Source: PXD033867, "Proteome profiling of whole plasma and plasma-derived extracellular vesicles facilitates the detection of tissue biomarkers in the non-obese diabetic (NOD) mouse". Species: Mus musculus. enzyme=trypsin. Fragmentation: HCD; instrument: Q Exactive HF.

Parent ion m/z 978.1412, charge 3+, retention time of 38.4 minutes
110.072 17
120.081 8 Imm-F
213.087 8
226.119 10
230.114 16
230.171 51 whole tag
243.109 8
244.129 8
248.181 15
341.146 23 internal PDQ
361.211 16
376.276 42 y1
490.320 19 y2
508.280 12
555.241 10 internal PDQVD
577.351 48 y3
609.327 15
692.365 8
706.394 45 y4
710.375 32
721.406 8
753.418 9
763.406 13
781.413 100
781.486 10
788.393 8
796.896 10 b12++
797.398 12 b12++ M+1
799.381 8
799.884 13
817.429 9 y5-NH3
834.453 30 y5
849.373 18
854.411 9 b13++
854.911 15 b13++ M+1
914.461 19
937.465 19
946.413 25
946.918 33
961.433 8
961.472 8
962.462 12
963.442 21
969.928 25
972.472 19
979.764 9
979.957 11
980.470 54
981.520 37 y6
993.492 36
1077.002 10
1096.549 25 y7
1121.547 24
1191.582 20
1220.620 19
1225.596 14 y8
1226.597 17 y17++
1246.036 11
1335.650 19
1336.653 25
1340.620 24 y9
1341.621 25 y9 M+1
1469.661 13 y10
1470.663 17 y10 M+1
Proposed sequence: MFTTAPDQVDK[+229.1629]EDEDFQESNK[+229.1629] - 99%
Elemental formula: C120[13C]8H196N28[15N]2O46S | Monoisotopic mass: 2931.3850 Da | Mass error: +5.7 ppm | Backbone bonds with an ion: 11 of 20 | Species: Mus musculus | Measured neutral mass: 2931.402 Da | Residues whose order the peaks leave open: M1-T4, A5-K11